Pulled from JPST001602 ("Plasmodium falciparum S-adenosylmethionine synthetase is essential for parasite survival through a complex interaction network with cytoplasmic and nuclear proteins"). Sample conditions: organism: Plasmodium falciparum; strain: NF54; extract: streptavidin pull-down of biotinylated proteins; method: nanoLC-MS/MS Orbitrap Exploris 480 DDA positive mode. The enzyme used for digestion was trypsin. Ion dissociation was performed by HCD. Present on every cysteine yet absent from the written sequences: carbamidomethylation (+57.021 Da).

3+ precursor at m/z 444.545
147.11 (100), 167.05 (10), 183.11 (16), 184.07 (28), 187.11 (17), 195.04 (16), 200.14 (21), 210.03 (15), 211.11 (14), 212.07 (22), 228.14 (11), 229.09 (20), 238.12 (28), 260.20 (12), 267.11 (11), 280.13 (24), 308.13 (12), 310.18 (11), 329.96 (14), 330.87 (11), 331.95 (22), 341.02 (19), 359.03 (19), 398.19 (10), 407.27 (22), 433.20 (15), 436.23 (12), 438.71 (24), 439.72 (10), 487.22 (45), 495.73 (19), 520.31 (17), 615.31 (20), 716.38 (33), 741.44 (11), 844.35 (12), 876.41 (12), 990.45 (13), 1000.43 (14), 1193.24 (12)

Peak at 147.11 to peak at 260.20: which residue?
The distance between the peaks is 113.09, which fits the residue mass of leucine or isoleucine (L/I), 113.08.

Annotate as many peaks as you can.
147.11 (y1) | 200.14 (int. NI-CO) | 212.07 (b2-NH3) | 228.14 (int. NI) | 229.09 (b2) | 260.20 (y2) | 407.27 (y3) | 438.71 (y7++) | 487.22 (y8-NH3++) | 495.73 (y8++) | 716.38 (y6) | 876.41 (y7) | 990.45 (y8)

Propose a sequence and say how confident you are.
1) NNINCGDHFIK - 99%

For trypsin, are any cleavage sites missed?
None present.

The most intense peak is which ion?
The ion at m/z 147.11 is y1, corresponding to the last residue (K), charge 1+.